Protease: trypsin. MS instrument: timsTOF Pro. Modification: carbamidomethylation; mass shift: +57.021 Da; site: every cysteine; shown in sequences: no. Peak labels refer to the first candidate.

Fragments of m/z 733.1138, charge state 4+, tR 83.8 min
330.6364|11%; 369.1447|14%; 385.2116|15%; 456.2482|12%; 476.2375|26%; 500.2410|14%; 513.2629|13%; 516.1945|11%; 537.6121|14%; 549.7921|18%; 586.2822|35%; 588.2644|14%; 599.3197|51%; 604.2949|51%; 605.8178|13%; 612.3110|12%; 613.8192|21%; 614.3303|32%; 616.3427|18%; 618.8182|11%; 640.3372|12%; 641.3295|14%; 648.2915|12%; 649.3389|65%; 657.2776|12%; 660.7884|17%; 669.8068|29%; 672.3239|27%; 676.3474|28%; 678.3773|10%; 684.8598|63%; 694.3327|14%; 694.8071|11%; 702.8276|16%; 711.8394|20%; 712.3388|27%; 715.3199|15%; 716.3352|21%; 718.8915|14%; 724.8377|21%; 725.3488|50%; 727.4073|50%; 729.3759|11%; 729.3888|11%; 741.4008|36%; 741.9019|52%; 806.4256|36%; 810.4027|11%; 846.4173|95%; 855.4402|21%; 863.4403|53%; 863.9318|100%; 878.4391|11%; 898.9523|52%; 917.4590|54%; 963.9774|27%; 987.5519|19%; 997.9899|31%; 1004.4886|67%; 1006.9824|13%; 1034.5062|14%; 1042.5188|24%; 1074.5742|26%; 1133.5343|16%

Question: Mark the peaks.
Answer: y4 (476.2375) | y5 (604.2949) | y7 (846.4173) | y8 (917.4590) | y9 (1004.4886) | y10 (1133.5343) | b5 (599.3197) | b6 (727.4073) | b9²⁺ (549.7921) | b10²⁺ (613.8192) | b11²⁺ (649.3389) | b12²⁺ (684.8598) | b13²⁺ (741.4008) | b14³⁺ (537.6121) | b15²⁺ (863.4403) | b16²⁺ (898.9523) | b18²⁺ (1006.9824) | b19²⁺ (1042.5188) | y5-H2O (586.2822) | y6-H2O (715.3199) | y18-H2O²⁺ (963.9774) | b11-H2O²⁺ (640.3372) | b12-NH3²⁺ (676.3474) | b18-H2O²⁺ (997.9899) | int. EQEE (516.1945) | b13²⁺ M+1 (741.9019)

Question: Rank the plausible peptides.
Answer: RAELEKEELQAALEDAESALEQEEAK
Assignment confidence: 99%

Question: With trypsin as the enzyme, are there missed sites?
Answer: After R1 and K6; 2 in total.

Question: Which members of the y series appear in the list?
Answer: y4, y5, y7, y8, y9 and y10.

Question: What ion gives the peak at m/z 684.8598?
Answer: Peak m/z 684.8598 -> b12²⁺: the first 12 residues (RAELEKEELQAA), charge 2+.